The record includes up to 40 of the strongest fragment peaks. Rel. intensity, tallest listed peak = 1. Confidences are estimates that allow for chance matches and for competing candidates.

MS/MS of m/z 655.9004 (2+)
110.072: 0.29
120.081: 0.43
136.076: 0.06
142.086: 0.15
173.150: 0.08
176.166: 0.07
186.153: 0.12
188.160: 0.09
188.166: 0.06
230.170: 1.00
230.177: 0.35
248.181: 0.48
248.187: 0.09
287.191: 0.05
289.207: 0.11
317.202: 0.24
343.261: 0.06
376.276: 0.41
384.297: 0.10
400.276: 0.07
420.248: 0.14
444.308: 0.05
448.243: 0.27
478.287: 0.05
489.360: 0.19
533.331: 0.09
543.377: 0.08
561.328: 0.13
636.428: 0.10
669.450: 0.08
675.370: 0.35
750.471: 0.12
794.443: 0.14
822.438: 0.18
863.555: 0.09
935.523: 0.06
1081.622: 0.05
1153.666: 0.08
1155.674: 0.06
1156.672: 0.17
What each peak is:
imm(F)	120.081
tag ion	230.170
a1	289.207
b1	317.202
y1	376.276
a2	420.248
b2	448.243
y2	489.360
a3	533.331
b3	561.328
y3	636.428
b4	675.370
y4	750.471
a5	794.443
b5	822.438
y5	863.555
b6	935.523
Possible sequences:
  (tmt)-SMLNFLK(tmt) [firm, 99%]
Mods: a TMT 6/10/11-plex tag on the N-terminus and a TMT 6/10/11-plex tag on K7 | Elemental formula: C55[13C]8H105N11[15N]2O14S | Matched intensity: 60% | Bond coverage: 6 of 6 | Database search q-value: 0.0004 | Taxon: Homo sapiens | Measured neutral mass: 1309.786 Da | Order not fixed by the main ion series: none

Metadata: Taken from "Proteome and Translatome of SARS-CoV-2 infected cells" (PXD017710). The biological source of the sample is Homo sapiens. Sample conditions: run type: fraction series; material: cells; fraction: 8. The protease used was trypsin. The spectra come from Q Exactive HF, and fragmentation was by HCD.